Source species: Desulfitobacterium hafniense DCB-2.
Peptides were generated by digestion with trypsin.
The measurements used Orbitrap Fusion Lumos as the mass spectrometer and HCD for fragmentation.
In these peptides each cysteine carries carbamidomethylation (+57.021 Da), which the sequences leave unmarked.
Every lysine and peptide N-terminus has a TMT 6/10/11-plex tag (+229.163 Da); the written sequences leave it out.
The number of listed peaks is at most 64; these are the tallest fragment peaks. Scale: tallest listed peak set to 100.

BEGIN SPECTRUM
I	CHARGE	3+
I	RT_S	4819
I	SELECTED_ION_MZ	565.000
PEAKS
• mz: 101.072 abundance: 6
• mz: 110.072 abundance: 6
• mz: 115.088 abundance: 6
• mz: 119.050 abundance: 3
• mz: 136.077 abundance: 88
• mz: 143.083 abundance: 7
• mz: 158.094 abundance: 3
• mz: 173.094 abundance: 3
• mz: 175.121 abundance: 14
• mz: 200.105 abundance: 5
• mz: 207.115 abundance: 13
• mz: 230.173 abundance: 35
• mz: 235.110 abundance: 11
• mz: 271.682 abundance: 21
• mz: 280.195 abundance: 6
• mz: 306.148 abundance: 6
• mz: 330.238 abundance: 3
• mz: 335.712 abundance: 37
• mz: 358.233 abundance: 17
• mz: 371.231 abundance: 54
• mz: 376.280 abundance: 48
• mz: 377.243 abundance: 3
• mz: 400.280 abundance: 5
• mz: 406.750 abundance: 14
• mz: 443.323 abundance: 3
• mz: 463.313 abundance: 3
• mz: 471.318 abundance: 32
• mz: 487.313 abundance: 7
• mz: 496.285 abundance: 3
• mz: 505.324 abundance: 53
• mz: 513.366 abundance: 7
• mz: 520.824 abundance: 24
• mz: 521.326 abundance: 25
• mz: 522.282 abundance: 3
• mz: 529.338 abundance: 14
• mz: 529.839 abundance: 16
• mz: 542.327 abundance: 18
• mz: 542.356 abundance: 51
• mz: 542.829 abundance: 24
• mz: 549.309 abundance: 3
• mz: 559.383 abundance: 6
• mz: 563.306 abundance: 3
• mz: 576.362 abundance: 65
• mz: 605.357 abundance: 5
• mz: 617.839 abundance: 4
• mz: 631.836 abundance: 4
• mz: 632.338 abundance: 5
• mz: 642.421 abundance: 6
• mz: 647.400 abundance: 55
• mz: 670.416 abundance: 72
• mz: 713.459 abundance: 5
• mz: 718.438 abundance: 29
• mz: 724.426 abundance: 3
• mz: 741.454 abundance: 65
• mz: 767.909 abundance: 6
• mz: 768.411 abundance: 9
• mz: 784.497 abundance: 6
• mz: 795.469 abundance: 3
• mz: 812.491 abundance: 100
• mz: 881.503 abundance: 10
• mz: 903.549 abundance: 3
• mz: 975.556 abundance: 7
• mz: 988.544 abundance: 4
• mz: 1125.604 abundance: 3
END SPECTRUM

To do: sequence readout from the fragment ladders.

Taking the precursor at m/z 565.000 with its charge of 3+, we get a neutral mass of 1691.978 Da.

With water plus a proton (19.018) as the starting point, the y ladder from the C-terminus reads:
y1 376.280: +357.262 = K(+229.16)
y2 505.324: +129.044 = E
y3 576.362: +71.038 = A
y4 647.400: +71.038 = A
y5 718.438: +71.038 = A
y6 881.503: +163.065 = Y
MH+ exceeds the last y ion by 811.48, corresponding to an open gap

b series, read from the N-terminus, starting from a proton (1.007):
b1 358.233: +357.226 = Q with the terminal +229.16
b2 471.318: +113.085 = L/I
b3 542.356: +71.038 = A
b4 670.416: +128.060 = Q
b5 741.454: +71.038 = A
b6 812.491: +71.037 = A
b7 975.556: +163.065 = Y

The spectrum is assigned to QLAQAAYAAAEK, calculated mass 1691.961 Da. The masses do not tell L from I, so that choice is not read from the ladders.

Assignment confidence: secure, 99%
Peak identities: y1 = 376.280; y2 = 505.324; y3 = 576.362; y4 = 647.400; y5 = 718.438; y6 = 881.503; b1 = 358.233; b2 = 471.318; b3 = 542.356; b4 = 670.416; b5 = 741.454; b6 = 812.491; b7 = 975.556; y2-H2O = 487.313; b5-NH3 = 724.426; b6-NH3 = 795.469; a1 = 330.238; a2 = 443.323; a4 = 642.421; a5 = 713.459; a6 = 784.497; internal AA-CO = 115.088; internal AA = 143.083; internal AQ = 200.105; internal AY-CO = 207.115; internal AY = 235.110; internal AAY = 306.148; imm(Q) = 101.072; imm(Y) = 136.077; tag ion = 230.173